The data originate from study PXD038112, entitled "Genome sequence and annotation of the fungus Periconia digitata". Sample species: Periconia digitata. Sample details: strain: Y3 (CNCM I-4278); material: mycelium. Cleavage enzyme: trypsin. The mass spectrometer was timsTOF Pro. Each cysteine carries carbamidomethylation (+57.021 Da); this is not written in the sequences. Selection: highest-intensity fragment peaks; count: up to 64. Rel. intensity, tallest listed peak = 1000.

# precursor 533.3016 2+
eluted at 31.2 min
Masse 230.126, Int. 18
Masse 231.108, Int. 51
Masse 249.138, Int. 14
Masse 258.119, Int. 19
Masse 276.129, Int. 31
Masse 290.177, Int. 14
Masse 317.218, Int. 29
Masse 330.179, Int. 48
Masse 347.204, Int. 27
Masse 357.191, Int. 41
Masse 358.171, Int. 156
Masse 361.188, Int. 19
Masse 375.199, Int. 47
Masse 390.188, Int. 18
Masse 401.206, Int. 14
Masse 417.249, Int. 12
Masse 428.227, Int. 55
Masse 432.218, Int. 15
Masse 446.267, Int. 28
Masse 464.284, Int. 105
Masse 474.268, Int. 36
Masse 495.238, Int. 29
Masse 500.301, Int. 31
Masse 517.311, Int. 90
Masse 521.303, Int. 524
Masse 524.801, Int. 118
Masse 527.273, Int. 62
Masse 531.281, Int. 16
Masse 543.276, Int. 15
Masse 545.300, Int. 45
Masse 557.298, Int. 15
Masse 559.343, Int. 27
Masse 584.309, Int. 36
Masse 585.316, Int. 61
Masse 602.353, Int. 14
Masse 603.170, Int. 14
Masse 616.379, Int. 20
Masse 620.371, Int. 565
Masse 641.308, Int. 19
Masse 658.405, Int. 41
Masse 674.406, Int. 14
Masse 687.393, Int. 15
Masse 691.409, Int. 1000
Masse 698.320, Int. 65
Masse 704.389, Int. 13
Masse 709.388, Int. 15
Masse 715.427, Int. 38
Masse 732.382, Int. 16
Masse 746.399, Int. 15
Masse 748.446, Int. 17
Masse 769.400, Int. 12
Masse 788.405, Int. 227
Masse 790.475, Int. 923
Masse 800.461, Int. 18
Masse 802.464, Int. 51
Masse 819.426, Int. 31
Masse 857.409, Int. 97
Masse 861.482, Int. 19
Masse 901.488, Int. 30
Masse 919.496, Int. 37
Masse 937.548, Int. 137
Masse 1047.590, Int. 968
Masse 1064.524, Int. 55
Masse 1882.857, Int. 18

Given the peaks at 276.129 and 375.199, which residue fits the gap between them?
Gap 99.070: valine (V), residue mass 99.068.

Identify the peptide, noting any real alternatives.
  QFVAVGFGIK: confident, 99%

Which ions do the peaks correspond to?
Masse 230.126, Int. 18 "n/a"
Masse 231.108, Int. 51 "n/a"
Masse 249.138, Int. 14 "n/a"
Masse 258.119, Int. 19 "b2-18"
Masse 276.129, Int. 31 "b2"
Masse 290.177, Int. 14 "n/a"
Masse 317.218, Int. 29 "y3"
Masse 330.179, Int. 48 "n/a"
Masse 347.204, Int. 27 "a3"
Masse 357.191, Int. 41 "b3-18"
Masse 358.171, Int. 156 "b3-17"
Masse 361.188, Int. 19 "n/a"
Masse 375.199, Int. 47 "b3"
Masse 390.188, Int. 18 "n/a"
Masse 401.206, Int. 14 "n/a"
Masse 417.249, Int. 12 "internal-FVAV"
Masse 428.227, Int. 55 "b4-18"
Masse 432.218, Int. 15 "n/a"
Masse 446.267, Int. 28 "n/a"
Masse 464.284, Int. 105 "y4"
Masse 474.268, Int. 36 "n/a"
Masse 495.238, Int. 29 "n/a"
Masse 500.301, Int. 31 "n/a"
Masse 517.311, Int. 90 "a5"
Masse 521.303, Int. 524 "y5"
Masse 524.801, Int. 118 "n/a"
Masse 527.273, Int. 62 "n/a"
Masse 531.281, Int. 16 "n/a"
Masse 543.276, Int. 15 "n/a"
Masse 545.300, Int. 45 "b5"
Masse 557.298, Int. 15 "n/a"
Masse 559.343, Int. 27 "n/a"
Masse 584.309, Int. 36 "b6-18"
Masse 585.316, Int. 61 "n/a"
Masse 602.353, Int. 14 "n/a"
Masse 603.170, Int. 14 "n/a"
Masse 616.379, Int. 20 "n/a"
Masse 620.371, Int. 565 "y6"
Masse 641.308, Int. 19 "n/a"
Masse 658.405, Int. 41 "n/a"
Masse 674.406, Int. 14 "n/a"
Masse 687.393, Int. 15 "n/a"
Masse 691.409, Int. 1000 "y7"
Masse 698.320, Int. 65 "n/a"
Masse 704.389, Int. 13 "n/a"
Masse 709.388, Int. 15 "n/a"
Masse 715.427, Int. 38 "n/a"
Masse 732.382, Int. 16 "n/a"
Masse 746.399, Int. 15 "n/a"
Masse 748.446, Int. 17 "n/a"
Masse 769.400, Int. 12 "n/a"
Masse 788.405, Int. 227 "b8-18"
Masse 790.475, Int. 923 "y8"
Masse 800.461, Int. 18 "n/a"
Masse 802.464, Int. 51 "n/a"
Masse 819.426, Int. 31 "n/a"
Masse 857.409, Int. 97 "n/a"
Masse 861.482, Int. 19 "n/a"
Masse 901.488, Int. 30 "b9-18"
Masse 919.496, Int. 37 "b9"
Masse 937.548, Int. 137 "y9"
Masse 1047.590, Int. 968 "n/a"
Masse 1064.524, Int. 55 "n/a"
Masse 1882.857, Int. 18 "n/a"

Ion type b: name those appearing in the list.
b2, b3, b5 and b9.

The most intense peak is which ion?
The peak at m/z 691.409 belongs to y7, i.e. the last 7 residues (AVGFGIK), charge 1+.